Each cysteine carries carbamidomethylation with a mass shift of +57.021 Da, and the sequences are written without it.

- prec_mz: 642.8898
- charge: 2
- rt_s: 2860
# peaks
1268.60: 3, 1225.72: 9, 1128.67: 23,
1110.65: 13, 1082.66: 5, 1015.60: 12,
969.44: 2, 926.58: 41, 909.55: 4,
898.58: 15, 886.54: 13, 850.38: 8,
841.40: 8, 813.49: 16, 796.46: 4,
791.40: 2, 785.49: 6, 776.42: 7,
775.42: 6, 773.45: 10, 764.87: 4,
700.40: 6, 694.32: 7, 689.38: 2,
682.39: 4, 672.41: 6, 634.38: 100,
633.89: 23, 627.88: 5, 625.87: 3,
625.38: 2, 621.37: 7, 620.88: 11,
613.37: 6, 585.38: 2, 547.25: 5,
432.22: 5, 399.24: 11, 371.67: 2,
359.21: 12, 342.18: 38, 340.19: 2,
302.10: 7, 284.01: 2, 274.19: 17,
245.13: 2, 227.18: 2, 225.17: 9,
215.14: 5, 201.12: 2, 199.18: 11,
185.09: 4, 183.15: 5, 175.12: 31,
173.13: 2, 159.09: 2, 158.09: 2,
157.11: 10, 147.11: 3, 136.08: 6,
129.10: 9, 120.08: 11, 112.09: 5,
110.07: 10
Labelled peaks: y1 at 175.12 | y3 at 359.21 | y5 at 585.38 | y6 at 672.41 | y7 at 773.45 | y8 at 886.54 | y9 at 1015.60 | y10 at 1128.67 | b3 at 399.24 | b5 at 613.37 | b6 at 700.40 | b7 at 813.49 | b8 at 926.58 | b10 at 1110.65 | y1-H2O at 157.11 | y1-NH3 at 158.09 | y2-NH3 at 245.13 | y3-NH3 at 342.18 | b6-H2O at 682.39 | b7-NH3 at 796.46 | b8-NH3 at 909.55 | a7 at 785.49 | a8 at 898.58 | a10 at 1082.66 | prec-H2O^2 at 633.89 | prec-NH3^2 at 634.38 | internal-SL-CO at 173.13 | internal-PS at 185.09 | internal-LL-CO at 199.18 | internal-SL at 201.12 | internal-IT at 215.14 | internal-LL at 227.18 | R-NH3 immonium at 112.09
Peptide candidates:
1) RIEITSLLPSR, 0.99
Modifications: none; Chemical formula: C56H101N17O17; Precursor mass error: +6.9 ppm; Explained intensity: 71%; Source protein: Nucleoporin Nup43 (NUP43, Q8NFH3); Position in protein: 339-349; Species: Homo sapiens; Neutral mass: 1283.765 Da; Order not fixed by the main ion series: P9-S10

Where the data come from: The sample derives from Homo sapiens. Note that fragmentation was by HCD.